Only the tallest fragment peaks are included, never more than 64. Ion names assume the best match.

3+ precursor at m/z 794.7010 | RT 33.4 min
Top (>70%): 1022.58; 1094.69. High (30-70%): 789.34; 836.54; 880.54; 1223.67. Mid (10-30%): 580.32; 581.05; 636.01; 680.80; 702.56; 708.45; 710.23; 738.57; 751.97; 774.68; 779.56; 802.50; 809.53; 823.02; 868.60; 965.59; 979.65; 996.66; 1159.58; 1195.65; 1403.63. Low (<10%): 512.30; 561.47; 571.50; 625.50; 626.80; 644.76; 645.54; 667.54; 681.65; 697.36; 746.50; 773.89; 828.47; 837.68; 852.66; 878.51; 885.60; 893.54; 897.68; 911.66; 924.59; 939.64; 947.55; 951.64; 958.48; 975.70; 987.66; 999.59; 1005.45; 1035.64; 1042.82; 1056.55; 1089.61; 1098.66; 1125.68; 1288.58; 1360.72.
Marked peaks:
512.30 b4
561.47 y4
571.50 y10-H2O^2
580.32 y10^2
625.50 b5
636.01 y11-H2O^2
667.54 y18^3
702.56 y12^2
708.45 y5
738.57 b6
751.97 y13^2
773.89 b14^2
779.56 y6
802.50 b15^2
809.53 b7
823.02 y15^2
836.54 y7
837.68 y7+i
880.54 b8
911.66 b17^2
947.55 y8-H2O
951.64 a9
965.59 y8
975.70 b18^2
979.65 b9
1005.45 y9-NH3
1022.58 y9
1094.69 b10
1159.58 y10
1223.67 b11
1288.58 y11
1360.72 b12
1403.63 y12
Matches:
1) (pyro)-QRDELLAAVDEHGEGAFQREE | almost certain
PTMs: cyclisation to pyroglutamate on the N-terminus | Molecular formula: C100H152N30O38 | Theoretical neutral mass: 2381.0884 Da | Intensity explained: 67% | Bond coverage: 16 of 20 | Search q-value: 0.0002 | Precursor neutral mass: 2381.081 Da | Residues whose order the peaks leave open: Q1-D3, R19-E21

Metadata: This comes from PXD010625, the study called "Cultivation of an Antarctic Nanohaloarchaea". Experimental condition: run type: fraction series; organism: Candidatus Nanohaloarchaeum antarcticus with Halorubrum lacusprofundi (enrichment co-culture); material: cells (whole cell protein extract); extract: SDS-PAGE gel slice, in-gel trypsin digest; fraction: gel slice below 52 kDa. The protein sample was treated with trypsin for digestion. These spectra were measured on Orbitrap Fusion Lumos. MS2 resolution: low (0.5 m/z tolerance).